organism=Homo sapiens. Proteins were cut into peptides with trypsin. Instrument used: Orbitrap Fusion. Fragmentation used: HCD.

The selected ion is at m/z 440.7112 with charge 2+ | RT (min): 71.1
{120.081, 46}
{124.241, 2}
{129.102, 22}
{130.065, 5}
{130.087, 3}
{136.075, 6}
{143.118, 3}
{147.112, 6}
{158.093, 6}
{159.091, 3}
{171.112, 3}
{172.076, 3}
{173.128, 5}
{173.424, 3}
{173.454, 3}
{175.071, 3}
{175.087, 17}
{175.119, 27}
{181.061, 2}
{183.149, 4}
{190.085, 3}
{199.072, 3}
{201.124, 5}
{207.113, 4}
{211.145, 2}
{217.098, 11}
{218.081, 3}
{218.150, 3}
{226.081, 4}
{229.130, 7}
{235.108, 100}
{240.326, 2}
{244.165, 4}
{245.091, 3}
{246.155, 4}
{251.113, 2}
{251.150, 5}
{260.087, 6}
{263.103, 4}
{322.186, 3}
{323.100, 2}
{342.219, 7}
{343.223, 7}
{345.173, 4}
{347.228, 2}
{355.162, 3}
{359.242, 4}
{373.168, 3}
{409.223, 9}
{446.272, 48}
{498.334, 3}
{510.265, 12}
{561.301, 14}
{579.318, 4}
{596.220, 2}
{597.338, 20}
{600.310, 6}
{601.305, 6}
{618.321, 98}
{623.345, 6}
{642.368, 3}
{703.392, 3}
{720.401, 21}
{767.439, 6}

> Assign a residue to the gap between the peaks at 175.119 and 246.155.
The difference is 71.036, which corresponds to alanine (A), residue mass 71.037.

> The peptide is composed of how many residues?
Residues: 8.

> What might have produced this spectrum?
* DFGDSLAR [99%]

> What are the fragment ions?
120.081 immonium F
158.093 y1-NH3
173.128 SL-CO internal
175.119 y1
201.124 SL internal
229.130 y2-NH3
235.108 a2
245.091 b2-H2O
246.155 y2
260.087 GDS internal
263.103 b2
342.219 y3-NH3
359.242 y3
446.272 y4
561.301 y5
600.310 y6-H2O
618.321 y6